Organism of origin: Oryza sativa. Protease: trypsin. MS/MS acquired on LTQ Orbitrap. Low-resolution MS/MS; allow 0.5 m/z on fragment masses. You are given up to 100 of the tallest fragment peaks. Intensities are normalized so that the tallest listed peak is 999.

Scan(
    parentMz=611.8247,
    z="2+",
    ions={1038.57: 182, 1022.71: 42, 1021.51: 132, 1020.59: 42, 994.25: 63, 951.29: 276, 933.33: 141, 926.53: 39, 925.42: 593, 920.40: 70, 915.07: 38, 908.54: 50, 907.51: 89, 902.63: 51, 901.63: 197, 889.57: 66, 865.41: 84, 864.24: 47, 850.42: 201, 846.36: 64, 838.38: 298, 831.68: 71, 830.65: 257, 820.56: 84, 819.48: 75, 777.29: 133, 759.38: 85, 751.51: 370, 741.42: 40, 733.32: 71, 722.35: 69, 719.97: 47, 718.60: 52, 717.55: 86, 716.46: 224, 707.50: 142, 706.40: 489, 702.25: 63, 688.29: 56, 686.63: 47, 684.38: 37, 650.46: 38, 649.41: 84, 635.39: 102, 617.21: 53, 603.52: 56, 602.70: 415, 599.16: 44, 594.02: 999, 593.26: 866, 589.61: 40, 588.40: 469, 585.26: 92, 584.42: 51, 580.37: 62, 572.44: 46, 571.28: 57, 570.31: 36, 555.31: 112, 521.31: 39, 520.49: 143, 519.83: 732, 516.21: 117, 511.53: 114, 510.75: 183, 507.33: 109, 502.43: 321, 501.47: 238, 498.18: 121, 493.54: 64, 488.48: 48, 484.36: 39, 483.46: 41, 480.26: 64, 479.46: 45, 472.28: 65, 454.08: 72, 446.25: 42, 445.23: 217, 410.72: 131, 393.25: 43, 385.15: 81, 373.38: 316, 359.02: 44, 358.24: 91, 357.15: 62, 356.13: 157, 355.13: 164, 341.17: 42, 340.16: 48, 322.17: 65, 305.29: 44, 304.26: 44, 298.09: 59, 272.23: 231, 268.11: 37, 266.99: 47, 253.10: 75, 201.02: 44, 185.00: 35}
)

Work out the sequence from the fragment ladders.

The precursor m/z of 611.8247 at charge 2+ translates to a neutral mass of 1221.635 Da.

Reading from the C-terminal end, the y series starts at water plus a proton (19.018):
y2 272.23: +253.21 = maybe P + R; order not shown
y3 373.38: +101.15 = T
y4 501.47: +128.09 = K/Q
y5 588.40: +86.93 = S
y6 751.51: +163.11 = Y
y7 838.38: +86.87 = S
y8 925.42: +87.04 = S
y9 1038.57: +113.15 = L/I
The gap from the last y ion to the whole peptide (MH+) is 184.07, which corresponds to maybe A + L/I, or P + S; order not shown

b series, N-terminal end first, starting from the mass of a proton (1.007):
b ion 385.15: +384.14 = a gap (residues unknown)
b ion 472.28: +87.13 = S
b ion 635.39: +163.11 = Y
b ion 722.35: +86.96 = S
b ion 850.42: +128.07 = K/Q
Beyond the last b ion, up to the whole peptide (MH+, less water): 354.21 = a gap (residues unknown)

These singly charged ions give only part of the sequence: [184.07 Da]LSSYS(K/Q)T[253.21 Da]. Each L may be isoleucine.

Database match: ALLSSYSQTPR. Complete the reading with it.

- AL: calculated 184.121, observed 184.07
- PR: calculated 253.154, observed 253.21
Calculated mass 1221.635 Da; observed 1221.635 Da.

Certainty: 0.99
Identified fragments: {"y2": 272.23, "y3": 373.38, "b4": 385.15, "b5": 472.28, "y4": 501.47, "y9²⁺": 519.83, "y5-H2O": 570.31, "y5": 588.40, "precursor-H2O²⁺": 602.70, "b6": 635.39, "b7": 722.35, "y6-H2O": 733.32, "y6": 751.51, "y7": 838.38, "b8": 850.42, "y8-H2O": 907.51, "y8": 925.42, "y8 isotope": 926.53, "y9-NH3": 1021.51, "y9": 1038.57}